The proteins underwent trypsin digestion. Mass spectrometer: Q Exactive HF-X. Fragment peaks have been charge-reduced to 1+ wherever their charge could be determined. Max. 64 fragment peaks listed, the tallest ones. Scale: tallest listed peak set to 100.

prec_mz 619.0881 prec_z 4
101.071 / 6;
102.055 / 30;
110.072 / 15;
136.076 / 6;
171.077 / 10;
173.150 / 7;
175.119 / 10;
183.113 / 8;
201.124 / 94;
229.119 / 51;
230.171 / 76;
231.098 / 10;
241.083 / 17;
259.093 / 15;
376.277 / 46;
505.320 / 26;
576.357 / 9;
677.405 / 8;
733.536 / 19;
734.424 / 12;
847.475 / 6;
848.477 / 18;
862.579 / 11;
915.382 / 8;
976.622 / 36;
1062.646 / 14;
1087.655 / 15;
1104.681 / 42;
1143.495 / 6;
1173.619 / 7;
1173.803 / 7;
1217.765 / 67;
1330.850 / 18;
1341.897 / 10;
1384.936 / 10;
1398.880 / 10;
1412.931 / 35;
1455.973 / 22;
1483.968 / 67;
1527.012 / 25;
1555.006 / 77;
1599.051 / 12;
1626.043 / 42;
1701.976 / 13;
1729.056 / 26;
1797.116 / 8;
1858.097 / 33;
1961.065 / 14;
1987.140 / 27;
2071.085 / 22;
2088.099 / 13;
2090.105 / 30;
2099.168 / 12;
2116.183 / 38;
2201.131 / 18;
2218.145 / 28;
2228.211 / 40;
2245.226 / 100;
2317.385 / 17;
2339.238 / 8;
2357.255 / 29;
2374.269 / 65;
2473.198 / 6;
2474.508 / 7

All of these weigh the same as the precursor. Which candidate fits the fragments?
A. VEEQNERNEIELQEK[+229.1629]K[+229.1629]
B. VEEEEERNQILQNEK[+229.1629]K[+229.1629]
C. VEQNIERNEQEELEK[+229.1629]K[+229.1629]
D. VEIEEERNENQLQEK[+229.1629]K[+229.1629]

Option: B; peptide: VEEEEERNQILQNEK[+229.1629]K[+229.1629].

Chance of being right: 0.99
Interpreted peaks: 101.071 = imm Q, 102.055 = imm E, 201.124 = a2, 229.119 = b2, 230.171 = whole tag, 231.098 = internal EE-CO, 241.083 = internal EE-H2O, 259.093 = internal EE, 376.277 = y1, 733.536 = y2, 862.579 = y3, 976.622 = y4, 1087.655 = y5-NH3, 1104.681 = y5, 1143.495 = b9, 1217.765 = y6, 1330.850 = y7, 1729.056 = y10, 1858.097 = y11, 1987.140 = y12, 2099.168 = y13-NH3, 2116.183 = y13, 2228.211 = y14-NH3, 2245.226 = y14, 2357.255 = y15-NH3, 2374.269 = y15